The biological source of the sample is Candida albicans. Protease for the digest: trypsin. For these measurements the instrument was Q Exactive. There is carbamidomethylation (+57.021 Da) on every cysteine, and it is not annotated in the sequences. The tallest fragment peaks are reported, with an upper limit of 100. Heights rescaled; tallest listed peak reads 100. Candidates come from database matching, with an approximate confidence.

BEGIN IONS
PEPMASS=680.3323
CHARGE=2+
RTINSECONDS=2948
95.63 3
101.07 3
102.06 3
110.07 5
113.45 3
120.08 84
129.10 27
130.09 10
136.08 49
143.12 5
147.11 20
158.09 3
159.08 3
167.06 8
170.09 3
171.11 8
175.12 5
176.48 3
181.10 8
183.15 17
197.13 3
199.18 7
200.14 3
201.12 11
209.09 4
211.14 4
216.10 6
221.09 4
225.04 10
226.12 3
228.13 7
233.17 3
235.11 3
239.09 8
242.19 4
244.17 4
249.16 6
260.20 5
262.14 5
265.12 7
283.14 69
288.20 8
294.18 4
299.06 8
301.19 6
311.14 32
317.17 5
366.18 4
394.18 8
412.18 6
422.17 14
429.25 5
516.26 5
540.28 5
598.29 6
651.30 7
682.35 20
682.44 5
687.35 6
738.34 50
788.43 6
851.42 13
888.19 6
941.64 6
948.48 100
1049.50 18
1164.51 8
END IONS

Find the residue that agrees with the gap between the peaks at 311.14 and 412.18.
Difference 101.04, in line with threonine (T) (residue mass 101.05).

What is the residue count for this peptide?
Its length is 11 residues.

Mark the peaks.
[(147.11, "y1 +K"), (262.14, "y2 +D"), (651.30, "y5 +NQF"), (738.34, "y6 +S"), (851.42, "y7 +I"), (948.48, "y8 +P"), (311.14, "b2 +FY"), (412.18, "b3 +T"), (129.10, "y1-H2O"), (130.09, "y1-NH3"), (516.26, "y9-H2O^2"), (394.18, "b3-H2O"), (283.14, "a2"), (183.15, "internal-PI-CO"), (201.12, "internal-IS"), (211.14, "internal-PI"), (265.12, "internal-YT"), (540.28, "internal-PISNQ"), (101.07, "imm(Q)"), (120.08, "imm(F)"), (136.08, "imm(Y)")]

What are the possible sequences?
FYTPISNQFDK [very high]

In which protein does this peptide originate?
NADH-cytochrome b5 reductase (CAALFM_CR09110CA, A0A1D8PTX6), residues 115 to 125.

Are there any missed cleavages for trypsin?
Zero.

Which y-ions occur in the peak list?
y1, y2, y5, y6, y7 and y8.

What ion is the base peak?
Ion: y8. m/z: 948.48. Corresponds to the last 8 residues (PISNQFDK), charge 1+.